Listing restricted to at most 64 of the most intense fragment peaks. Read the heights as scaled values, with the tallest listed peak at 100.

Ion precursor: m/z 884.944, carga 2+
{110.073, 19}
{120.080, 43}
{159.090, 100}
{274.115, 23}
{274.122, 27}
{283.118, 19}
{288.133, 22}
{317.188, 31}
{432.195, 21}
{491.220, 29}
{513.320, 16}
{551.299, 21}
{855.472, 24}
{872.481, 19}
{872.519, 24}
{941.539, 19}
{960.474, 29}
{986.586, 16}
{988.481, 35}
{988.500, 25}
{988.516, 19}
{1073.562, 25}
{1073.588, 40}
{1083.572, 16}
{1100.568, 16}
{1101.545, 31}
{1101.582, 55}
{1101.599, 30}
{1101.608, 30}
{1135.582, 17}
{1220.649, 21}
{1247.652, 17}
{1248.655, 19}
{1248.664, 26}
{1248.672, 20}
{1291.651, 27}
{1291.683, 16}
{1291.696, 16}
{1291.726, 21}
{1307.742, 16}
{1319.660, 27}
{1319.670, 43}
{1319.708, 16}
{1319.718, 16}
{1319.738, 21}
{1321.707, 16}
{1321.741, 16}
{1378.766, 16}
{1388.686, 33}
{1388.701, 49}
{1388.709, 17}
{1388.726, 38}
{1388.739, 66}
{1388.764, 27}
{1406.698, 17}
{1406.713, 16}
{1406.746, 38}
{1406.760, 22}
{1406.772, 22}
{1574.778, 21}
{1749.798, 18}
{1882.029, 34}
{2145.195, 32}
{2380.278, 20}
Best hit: DGFQPSRSIIFASWSA - fairly high
Modified residues: none
Intensity explained: 32%
Protein: Transferrin receptor protein 1 (TFRC, P02786)
Observed mass: 1767.873 Da
Peak identities:
  159.09 imm(W)
  1101.58 b10
  1388.70 b13-18
  1319.67 b12
  120.08 imm(F)
  1073.59 a10
  988.48 b9
  432.20 y4-18
  1220.65 a11
  1574.78 b14-18
  551.30 b10^2
  1248.66 b11
  1321.71 y12
  1406.71 b13
  1083.57 b10-18
  1291.70 a12

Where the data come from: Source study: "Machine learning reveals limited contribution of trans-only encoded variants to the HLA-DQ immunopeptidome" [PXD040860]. The sample was obtained from Homo sapiens. Sample details: run type: fraction series; strain: IHW09043; material: HLA-homozygous B lymphoblastoid cells; medium: RPMI with 15% fetal bovine serum and sodium pyruvate; extract: HLA-DQ-bound peptides (SPVL3 antibody affinity eluate); fraction: RP-HPLC fraction 25. No protease digestion was performed before the peptides were measured. What were the spectra measured on? TripleTOF 5600.